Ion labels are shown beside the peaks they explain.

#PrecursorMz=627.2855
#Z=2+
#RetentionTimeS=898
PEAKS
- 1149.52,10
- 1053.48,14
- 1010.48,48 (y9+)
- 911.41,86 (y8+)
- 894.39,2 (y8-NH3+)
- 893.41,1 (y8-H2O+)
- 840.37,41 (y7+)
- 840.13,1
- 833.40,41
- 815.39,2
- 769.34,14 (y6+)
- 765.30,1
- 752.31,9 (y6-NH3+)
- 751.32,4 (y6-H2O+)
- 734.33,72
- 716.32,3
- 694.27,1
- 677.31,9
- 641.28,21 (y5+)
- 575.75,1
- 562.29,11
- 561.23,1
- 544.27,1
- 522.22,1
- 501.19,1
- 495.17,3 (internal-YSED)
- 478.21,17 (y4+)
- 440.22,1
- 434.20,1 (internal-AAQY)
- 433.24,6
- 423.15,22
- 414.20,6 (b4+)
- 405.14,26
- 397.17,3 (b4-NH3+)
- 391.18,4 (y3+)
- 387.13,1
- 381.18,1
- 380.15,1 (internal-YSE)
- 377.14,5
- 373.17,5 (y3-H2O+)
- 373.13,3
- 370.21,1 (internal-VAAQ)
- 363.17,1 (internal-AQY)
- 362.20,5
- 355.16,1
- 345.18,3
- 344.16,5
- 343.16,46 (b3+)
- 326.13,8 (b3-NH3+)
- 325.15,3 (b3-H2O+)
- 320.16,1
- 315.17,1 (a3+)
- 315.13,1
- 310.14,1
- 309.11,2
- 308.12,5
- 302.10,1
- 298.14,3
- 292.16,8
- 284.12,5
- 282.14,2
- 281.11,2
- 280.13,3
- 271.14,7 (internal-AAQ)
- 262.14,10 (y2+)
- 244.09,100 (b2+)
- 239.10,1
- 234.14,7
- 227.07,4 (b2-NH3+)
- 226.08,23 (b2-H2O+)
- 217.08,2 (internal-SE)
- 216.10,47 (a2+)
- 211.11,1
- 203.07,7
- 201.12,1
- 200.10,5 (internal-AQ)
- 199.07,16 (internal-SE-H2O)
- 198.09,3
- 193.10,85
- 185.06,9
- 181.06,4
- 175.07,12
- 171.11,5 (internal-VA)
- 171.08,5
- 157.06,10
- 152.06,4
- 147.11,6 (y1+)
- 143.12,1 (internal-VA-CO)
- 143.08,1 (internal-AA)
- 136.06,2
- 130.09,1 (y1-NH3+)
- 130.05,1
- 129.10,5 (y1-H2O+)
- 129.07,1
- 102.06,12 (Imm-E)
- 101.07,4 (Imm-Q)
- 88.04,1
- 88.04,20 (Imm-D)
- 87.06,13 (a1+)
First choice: NEVAAQYSEDK
P(correct): 99%
Mods: none | Formula: C52H80N14O22 | Monoisotopic mass: 1252.5572 Da | Bonds covered: 9 of 10 | Protein: Peptidyl-prolyl cis-trans isomerase NIMA-interacting 4 (PIN4, Q9Y237) | Residues the ladder does not order: N1-E2

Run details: In terms of species, the sample is from Homo sapiens. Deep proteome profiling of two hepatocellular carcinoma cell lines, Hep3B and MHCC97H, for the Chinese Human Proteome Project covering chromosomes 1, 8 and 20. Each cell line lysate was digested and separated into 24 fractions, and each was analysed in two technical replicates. Sample details: run type: fraction series; strain: Hep3B; material: cells; health: hepatocellular carcinoma; method: Q Exactive, data-dependent LC-MS/MS; fraction: fraction 9. Fragmentation: HCD.